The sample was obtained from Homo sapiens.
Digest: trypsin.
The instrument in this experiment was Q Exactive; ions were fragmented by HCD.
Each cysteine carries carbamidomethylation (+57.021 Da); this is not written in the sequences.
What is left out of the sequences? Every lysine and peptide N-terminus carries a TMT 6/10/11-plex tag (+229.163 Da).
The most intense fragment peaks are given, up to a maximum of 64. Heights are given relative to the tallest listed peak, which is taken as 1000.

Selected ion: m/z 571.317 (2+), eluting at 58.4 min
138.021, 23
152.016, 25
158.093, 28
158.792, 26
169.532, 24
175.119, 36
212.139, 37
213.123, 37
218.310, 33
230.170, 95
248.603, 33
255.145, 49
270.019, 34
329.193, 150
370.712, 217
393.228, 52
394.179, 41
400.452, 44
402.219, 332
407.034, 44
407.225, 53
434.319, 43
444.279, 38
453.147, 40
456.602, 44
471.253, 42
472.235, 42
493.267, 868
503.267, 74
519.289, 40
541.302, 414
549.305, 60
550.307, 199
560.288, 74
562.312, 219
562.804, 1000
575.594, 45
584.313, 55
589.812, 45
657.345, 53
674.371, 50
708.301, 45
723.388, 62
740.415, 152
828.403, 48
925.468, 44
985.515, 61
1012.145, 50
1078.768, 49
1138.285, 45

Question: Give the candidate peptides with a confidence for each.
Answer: GDTGPRGPR
Assignment confidence: 95%

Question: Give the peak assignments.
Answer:
* 175.119 = y1
* 329.193 = y3
* 740.415 = y7
* 370.712 = y7++
* 402.219 = b2
* 503.267 = b3
* 560.288 = b4
* 657.345 = b5
* 407.225 = b6++
* 158.093 = y1-NH3
* 255.145 = y2-NH3
* 723.388 = y7-NH3
* 562.312 = parent-H2O++
* 562.804 = parent-NH3++
* 230.170 = cleaved tag

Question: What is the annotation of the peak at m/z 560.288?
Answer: That's b4 at m/z 560.288, in other words the first 4 residues (GDTG), charge 1+.

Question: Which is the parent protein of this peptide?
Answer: Collagen alpha-1(I) chain (COL1A1, P02452), residues 115 to 123.

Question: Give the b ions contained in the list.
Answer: b2, b3, b4, b5 and b6.